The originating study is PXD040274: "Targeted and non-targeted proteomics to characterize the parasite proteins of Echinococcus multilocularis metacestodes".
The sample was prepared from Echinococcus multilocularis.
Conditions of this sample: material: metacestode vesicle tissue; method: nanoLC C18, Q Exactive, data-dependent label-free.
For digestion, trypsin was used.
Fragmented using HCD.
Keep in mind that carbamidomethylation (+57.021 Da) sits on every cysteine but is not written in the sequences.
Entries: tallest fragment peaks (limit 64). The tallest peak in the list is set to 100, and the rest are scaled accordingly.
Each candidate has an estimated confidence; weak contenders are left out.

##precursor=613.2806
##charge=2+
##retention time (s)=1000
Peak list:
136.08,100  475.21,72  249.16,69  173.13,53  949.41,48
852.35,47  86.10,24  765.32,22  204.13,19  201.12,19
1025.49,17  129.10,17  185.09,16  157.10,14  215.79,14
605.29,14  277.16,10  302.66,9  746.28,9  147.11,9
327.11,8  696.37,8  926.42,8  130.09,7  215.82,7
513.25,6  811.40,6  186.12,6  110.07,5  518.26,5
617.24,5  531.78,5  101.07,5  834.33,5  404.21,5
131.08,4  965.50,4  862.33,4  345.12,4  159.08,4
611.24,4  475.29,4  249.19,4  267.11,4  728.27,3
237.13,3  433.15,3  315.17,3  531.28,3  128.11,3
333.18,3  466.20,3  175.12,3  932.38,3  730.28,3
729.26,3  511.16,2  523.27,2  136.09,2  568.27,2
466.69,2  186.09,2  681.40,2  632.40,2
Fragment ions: 147.11 y1 +K | 204.13 y2 +G | 333.18 y3 +E | 404.21 y4 +A | 518.26 y5 +N | 605.29 y6 +S | 765.32 y7 +C | 852.35 y8 +S | 949.41 y9 +P | 475.21 y9^2+ | 277.16 b2 +LY | 129.10 y1-H2O | 130.09 y1-NH3 | 186.12 y2-H2O | 315.17 y3-H2O | 834.33 y8-H2O | 932.38 y9-NH3 | 466.20 y9-H2O^2+ | 466.69 y9-NH3^2+ | 249.16 a2 | 157.10 PS-CO internal | 185.09 PS internal | 327.11 PSC-H2O internal | 345.12 PSC internal | 433.15 CSNA internal | 617.24 PSCSNA internal | 86.10 imm(L/I) | 136.08 imm(Y)
Putative peptide: LYPSCSNAEGK (99%)
Formula: C51H80N14O19S
Calculated mass: 1224.5445 Da
Mass error: +1.8 ppm
Explained intensity: 69%
Cleavages seen: 9 of 10
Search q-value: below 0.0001
From protein: 14-3-3 protein zeta:delta (EmuJ_001060100, A0A068YL65)
Species: Echinococcus multilocularis
Measured neutral mass: 1224.547 Da